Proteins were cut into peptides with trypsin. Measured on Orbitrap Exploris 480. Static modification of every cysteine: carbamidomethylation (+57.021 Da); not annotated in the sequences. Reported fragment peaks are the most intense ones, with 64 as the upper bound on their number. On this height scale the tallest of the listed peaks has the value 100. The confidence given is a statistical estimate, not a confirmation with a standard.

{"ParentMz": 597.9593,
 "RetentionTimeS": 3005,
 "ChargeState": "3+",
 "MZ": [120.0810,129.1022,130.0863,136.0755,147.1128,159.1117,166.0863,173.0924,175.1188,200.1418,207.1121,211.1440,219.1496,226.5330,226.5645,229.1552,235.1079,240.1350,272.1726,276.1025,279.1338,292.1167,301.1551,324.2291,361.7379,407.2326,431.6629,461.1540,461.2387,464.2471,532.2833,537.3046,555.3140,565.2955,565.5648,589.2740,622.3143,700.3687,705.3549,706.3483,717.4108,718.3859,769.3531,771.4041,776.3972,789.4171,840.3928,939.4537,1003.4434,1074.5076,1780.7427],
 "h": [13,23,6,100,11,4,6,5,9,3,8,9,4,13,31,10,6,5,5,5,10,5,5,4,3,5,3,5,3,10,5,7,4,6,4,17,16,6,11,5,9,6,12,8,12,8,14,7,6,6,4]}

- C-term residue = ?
  Lysine, i.e. K.

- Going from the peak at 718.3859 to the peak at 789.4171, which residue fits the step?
  The interval measures 71.0312 and matches alanine (A), residue mass 71.0371.

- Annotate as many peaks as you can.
  147.1128 y1+ +K, 407.2326 y3+ +PY, 464.2471 y4+ +G, 565.2955 y5+ +T, 622.3143 y6+ +G, 769.3531 y7+ +M(+15.99), 840.3928 y8+ +A, 1003.4434 y9+ +Y, 1074.5076 y10+ +A, 173.0924 b3++ +EKS, 555.3140 b5+ +PL, 718.3859 b6+ +Y, 789.4171 b7+ +A, 129.1022 y1-H2O+, 130.0863 y1-NH3+, 705.3549 y7-CH4SO+, 776.3972 y8-CH4SO+, 939.4537 y9-CH4SO+, 240.1350 b2-H2O+, 537.3046 b5-H2O+, 700.3687 b6-H2O+, 771.4041 b7-H2O+, 207.1121 internal-YA-CO, 211.1440 internal-PL, 235.1079 internal-YA, 276.1025 internal-AM(+15.99)G, 461.2387 internal-SPLY, 136.0755 imm(Y)

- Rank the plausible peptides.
  EKSPLYAYAM(+15.99)GTGPYK, 0.99

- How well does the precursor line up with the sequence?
  The theoretical m/z is 597.9589, which gives an error of +0.6 ppm.

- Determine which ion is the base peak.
  The peak at m/z 136.0755 is the ion imm(Y), which here means the immonium ion of tyrosine.

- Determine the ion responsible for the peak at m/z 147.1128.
  m/z 147.1128: y1+, the last residue (K), charge 1+.

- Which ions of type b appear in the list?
  b3, b5, b6 and b7.